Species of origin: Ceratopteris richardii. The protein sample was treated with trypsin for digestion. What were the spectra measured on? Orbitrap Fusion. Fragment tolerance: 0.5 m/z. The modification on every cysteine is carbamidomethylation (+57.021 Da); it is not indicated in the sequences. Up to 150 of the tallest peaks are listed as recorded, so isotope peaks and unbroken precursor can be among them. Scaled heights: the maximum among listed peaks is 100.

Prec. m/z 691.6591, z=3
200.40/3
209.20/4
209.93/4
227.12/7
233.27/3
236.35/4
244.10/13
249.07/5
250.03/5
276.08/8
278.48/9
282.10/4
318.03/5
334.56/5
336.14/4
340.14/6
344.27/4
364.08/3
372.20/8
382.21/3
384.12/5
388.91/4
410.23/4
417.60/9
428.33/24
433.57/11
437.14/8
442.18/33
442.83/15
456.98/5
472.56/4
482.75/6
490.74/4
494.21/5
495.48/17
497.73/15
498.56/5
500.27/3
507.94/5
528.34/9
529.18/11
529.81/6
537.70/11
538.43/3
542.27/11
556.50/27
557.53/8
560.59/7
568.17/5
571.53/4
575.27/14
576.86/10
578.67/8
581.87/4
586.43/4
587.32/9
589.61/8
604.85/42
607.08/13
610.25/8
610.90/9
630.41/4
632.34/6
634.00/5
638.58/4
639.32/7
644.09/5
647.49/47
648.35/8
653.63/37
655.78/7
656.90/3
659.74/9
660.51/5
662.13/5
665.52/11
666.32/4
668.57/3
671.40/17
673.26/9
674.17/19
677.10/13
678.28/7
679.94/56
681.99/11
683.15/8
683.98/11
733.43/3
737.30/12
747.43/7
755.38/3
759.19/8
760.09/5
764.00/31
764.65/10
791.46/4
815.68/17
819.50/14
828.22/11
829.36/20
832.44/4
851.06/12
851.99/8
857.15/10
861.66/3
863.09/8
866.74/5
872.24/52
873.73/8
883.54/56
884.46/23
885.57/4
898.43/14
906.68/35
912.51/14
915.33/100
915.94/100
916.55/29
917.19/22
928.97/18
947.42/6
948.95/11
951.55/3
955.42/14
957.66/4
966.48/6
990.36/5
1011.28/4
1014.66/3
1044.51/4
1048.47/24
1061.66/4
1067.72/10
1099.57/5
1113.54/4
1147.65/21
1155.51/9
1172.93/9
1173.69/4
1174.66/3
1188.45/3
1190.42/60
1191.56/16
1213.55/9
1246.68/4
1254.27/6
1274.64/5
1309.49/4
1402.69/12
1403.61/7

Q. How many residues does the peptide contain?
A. Residue count: 19.

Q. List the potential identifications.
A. DQSSEGEKEAEPDDKPIAK, very strong, 99%

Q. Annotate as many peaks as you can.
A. 915.94 = y17^2+; 1190.42 = b11; 883.54 = y8; 872.24 = y16^2+ or b16^2+; 653.63 = y18^3+; 906.68 = y17-H2O^2+; 764.00 = y14^2+; 556.50 = y5; 428.33 = y4; 884.46 = y8 13C; 671.40 = y6; 1191.56 = b11 13C; 607.08 = y11^2+; 244.10 = b2; 1402.69 = b13; 542.27 = y10^2+; 529.18 = b5-H2O; 610.90 = y17^3+; 557.53 = y5 13C; 759.19 = b14^2+; 1403.61 = b13 13C; 227.12 = b2-NH3; 990.36 = b9; 538.43 = y5-H2O; 733.43 = b7

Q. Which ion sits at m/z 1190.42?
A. m/z 1190.42 represents b11, namely the first 11 residues (DQSSEGEKEAE), charge 1+.

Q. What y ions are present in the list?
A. y4, y5, y6, y8, y10, y11, y14, y17 and y18.

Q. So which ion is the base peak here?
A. m/z 915.94, ion y17^2+, the last 17 residues (SSEGEKEAEPDDKPIAK), charge 2+.

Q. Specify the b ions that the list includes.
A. b2, b7, b9, b11, b13 and b14.